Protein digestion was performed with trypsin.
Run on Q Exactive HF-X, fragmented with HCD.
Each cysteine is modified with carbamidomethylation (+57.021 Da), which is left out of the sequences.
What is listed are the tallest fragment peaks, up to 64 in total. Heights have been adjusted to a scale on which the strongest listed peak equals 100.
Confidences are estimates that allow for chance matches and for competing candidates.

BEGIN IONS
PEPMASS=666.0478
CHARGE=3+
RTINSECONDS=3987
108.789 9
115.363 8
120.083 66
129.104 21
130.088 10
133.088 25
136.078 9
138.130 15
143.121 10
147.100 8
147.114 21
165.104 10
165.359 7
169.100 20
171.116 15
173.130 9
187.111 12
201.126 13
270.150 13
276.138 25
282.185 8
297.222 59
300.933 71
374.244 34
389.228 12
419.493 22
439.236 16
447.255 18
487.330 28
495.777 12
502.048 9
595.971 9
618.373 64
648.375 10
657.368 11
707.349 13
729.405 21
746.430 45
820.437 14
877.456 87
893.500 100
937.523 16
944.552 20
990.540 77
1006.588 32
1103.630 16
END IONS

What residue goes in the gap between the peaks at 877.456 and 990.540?
For a gap of 113.084, the match is leucine or isoleucine (L/I), with residue mass 113.084.

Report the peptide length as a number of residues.
19 residues long.

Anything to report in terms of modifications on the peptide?
None to report.

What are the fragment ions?
y1 147.114; y4 374.244; y5 487.330; y6 618.373; y7 746.430; y8 893.500; y8++ 447.255; y9 1006.588; b2 171.116; b9 877.456; b9++ 439.236; b10 990.540; b10++ 495.777; b11 1103.630; y1-H2O 129.104; y1-NH3 130.088; y7-NH3 729.405; a2 143.121; internal VS-H2O 169.100; internal VS 187.111; internal FQ 276.138; imm(F) 120.083; imm(Y) 136.078

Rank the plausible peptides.
VAYKGGVSDIIFQMIGGLK
Certainty: confident, 99%

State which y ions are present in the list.
y1, y4, y5, y6, y7, y8 and y9.